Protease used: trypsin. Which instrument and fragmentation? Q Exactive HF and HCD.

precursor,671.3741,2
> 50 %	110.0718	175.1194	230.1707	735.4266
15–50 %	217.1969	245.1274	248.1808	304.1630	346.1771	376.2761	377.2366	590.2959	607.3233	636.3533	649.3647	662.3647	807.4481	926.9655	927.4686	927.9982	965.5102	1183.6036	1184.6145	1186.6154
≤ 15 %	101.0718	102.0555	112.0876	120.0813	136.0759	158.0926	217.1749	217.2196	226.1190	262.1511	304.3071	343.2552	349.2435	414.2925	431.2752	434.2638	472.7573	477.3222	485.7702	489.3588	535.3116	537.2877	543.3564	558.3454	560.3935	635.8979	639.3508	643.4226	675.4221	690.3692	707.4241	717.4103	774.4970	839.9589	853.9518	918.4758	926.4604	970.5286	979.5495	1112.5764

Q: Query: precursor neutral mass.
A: 1340.734 Da. Working: subtract the proton mass 1.00728 from the m/z, then multiply by 2.

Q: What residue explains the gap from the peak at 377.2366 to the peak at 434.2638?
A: It works out to 57.0272, which fits glycine (G) (residue mass 57.0215).

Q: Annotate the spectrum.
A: intact tag = 230.1707, y1 = 175.1194, b5 = 735.4266, y7 = 807.4481, y9 = 965.5102, p-18^2+ = 662.3647, y5 = 607.3233, b1 = 377.2366, y3-17 = 346.1771, b4 = 636.3533, y5^2+ = 304.1630, y5-17 = 590.2959, y2-17 = 245.1274, a1 = 349.2435, R-17 immonium = 112.0876, b3 = 535.3116, y1-17 = 158.0926, b7 = 979.5495, y2 = 262.1511, b2 = 434.2638, b5-18 = 717.4103, F immonium = 120.0813

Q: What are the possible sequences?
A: [+229.1629]-FGTTVPFTSR
Match confidence: almost certain, 99%

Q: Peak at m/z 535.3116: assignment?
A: The peak at m/z 535.3116 belongs to b3, i.e. the first 3 residues (FGT), charge 1+.